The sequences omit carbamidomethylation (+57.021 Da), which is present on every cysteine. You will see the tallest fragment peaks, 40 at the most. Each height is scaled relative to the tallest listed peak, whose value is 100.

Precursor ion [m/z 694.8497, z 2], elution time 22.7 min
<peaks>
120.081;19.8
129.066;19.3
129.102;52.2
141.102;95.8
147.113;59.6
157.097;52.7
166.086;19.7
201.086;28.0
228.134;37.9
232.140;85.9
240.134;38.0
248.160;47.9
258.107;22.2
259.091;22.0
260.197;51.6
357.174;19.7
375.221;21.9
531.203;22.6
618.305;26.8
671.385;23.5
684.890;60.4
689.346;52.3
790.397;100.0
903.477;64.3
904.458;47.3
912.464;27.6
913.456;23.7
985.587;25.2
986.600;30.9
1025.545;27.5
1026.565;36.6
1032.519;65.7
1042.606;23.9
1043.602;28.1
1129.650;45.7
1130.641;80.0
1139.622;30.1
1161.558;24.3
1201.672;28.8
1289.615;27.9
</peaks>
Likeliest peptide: VGAEELTADQN[+0.9840]LK
ID confidence: 98%
Bonds covered: 11 of 12
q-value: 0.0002
Protein's organism: Homo sapiens
Fragment matches: 790.397 y7 | 1032.519 y9 | 903.477 y8 | 147.113 y1 | 157.097 b2 | 689.346 y6 | 129.102 a2 | 260.197 y2 | 228.134 b3 | 201.086 internal AE | 1289.615 y12 | 618.305 y5 | 1161.558 y10 | 258.107 internal GAE | 259.091 internal EE | 375.221 y3 | 357.174 b4 | 129.066 internal GA

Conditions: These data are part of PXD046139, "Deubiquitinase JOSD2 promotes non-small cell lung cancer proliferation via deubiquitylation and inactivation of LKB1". Sample origin: Homo sapiens. Sample conditions: material: cell lysate affinity pull-down. Digestion enzyme: trypsin. Tandem mass spectra were obtained on Q Exactive Plus by means of HCD fragmentation.